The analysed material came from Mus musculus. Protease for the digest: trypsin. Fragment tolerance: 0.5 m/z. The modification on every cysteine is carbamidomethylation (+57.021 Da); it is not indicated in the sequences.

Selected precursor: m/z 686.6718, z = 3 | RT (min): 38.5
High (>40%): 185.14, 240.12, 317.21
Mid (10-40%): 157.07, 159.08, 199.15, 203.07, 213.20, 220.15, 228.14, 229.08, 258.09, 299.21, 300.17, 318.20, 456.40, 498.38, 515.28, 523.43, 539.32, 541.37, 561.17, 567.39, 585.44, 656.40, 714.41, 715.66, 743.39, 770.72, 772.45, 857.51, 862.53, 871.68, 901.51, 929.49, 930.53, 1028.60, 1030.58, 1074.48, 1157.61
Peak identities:
- y2 +SN, 220.15
- y3 +P, 317.21
- y5 +PT, 515.28
- y8 +KEE, 901.51
- y9 +E, 1030.58
- b2 +IV, 213.20
- b5 +EKA, 541.37
- b6 +D, 656.40
- b7 +S, 743.39
- b8 +W, 929.49
- b9 +V, 1028.60
- b10 +E, 1157.61
- b13²⁺ +KEE, 772.45
- b15²⁺ +PT, 871.68
- y2-NH3, 203.07
- y3-H2O, 299.21
- y3-NH3, 300.17
- b5-H2O, 523.43
- b15-H2O²⁺, 862.53
- a2, 185.14
- Imm-W, 159.08
Top hit: IVEKADSWVEKEEPTPSN - high, 99%
Modified residues: none
Chemical formula: C90H140N22O33
Theoretical neutral mass: 2056.9953 Da
Intensity explained: 63%
Bonds covered: 10 of 17
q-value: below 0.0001
Source protein: Cell cycle and apoptosis regulator protein 2 (Ccar2, Q8VDP4)
Residues: 905-922
Measured neutral mass: 2056.994 Da